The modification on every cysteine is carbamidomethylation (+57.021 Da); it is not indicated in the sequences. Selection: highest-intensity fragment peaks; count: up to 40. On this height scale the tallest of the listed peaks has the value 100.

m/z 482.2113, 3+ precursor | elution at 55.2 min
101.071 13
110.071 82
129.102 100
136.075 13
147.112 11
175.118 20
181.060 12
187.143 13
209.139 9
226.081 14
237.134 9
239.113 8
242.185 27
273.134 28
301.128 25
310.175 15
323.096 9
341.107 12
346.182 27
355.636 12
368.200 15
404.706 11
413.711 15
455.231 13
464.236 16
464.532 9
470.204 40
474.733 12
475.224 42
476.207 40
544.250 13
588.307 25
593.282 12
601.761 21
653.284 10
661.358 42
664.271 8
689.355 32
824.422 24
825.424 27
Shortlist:
- QNDCTHTIEGNR 99%
PTMs: only the fixed ones | Molecular formula: C55H89N21O23S | Calculated monoisotopic mass: 1443.6161 Da | Precursor error: -2.8 ppm | Cleavages seen: 9 of 11 | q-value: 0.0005 | Order not shown by the fragments: Q1-N2, G10-N11
Peaks accounted for:
  110.071 H immonium
  475.224 y4
  476.207 precursor-H2O 3+
  689.355 y6
  346.182 y3
  588.307 y5
  601.761 y10 2+
  175.118 y1
  464.236 y8 2+
  413.711 y7 2+
  226.081 b2-NH3
  544.250 y9 2+
  101.071 a1
  455.231 y8-H2O 2+
  341.107 b3-NH3
  404.706 y7-H2O 2+
  239.113 int TH

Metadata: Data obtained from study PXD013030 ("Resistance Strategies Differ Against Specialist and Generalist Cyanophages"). Sample conditions: organism: Synechococcus; treatment: cyanophage infection. Digestion: trypsin. Which instrument and fragmentation? Q Exactive and HCD.